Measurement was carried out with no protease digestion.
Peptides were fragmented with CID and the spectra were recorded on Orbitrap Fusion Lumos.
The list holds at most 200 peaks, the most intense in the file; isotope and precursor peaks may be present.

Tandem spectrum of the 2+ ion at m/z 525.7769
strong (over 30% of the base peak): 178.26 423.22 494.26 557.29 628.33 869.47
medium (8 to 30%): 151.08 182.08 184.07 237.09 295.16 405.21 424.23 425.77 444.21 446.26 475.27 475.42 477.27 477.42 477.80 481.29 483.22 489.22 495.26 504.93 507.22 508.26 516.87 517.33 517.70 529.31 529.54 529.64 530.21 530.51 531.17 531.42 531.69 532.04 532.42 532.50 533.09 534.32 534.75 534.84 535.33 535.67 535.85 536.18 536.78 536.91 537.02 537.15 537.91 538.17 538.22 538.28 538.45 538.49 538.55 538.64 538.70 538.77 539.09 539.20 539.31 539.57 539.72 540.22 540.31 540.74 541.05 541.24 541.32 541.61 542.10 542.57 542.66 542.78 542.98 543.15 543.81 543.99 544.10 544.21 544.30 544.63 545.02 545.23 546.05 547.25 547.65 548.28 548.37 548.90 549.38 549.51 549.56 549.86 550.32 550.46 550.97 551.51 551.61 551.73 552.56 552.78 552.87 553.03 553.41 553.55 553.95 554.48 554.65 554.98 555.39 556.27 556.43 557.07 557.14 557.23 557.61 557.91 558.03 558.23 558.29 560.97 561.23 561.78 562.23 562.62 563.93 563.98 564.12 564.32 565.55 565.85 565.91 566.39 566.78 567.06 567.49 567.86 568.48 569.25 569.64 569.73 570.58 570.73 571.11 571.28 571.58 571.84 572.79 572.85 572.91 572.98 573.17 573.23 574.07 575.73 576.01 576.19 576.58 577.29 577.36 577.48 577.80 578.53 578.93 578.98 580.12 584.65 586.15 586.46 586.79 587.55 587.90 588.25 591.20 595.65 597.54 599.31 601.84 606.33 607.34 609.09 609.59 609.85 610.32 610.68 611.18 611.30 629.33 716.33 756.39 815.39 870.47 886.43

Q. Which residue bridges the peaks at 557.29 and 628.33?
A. The distance between the peaks is 71.04, which fits the residue mass of alanine (A), 71.04.

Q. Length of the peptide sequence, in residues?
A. The peptide has 9 residues.

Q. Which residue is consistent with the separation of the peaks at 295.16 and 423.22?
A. The gap equals 128.06 and corresponds to glutamine (Q), which has a residue mass of 128.06.

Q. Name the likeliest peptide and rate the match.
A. {"NSELLAQLY": "confident, 99%"}

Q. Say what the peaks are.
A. 182.08 = y1 | 184.07 = b2-18 | 295.16 = y2 | 405.21 = y3-18 | 423.22 = y3 | 424.23 = y3 13C | 444.21 = b4 | 494.26 = y4 | 495.26 = y4 13C | 557.29 = b5 | 607.34 = y5 | 610.32 = b6-18 | 611.30 = b6-17 | 628.33 = b6 | 629.33 = b6 13C | 756.39 = b7 | 869.47 = b8 | 870.47 = b8 13C

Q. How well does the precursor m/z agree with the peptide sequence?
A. Compared with the calculated m/z (525.7769), the error amounts to -0.1 ppm.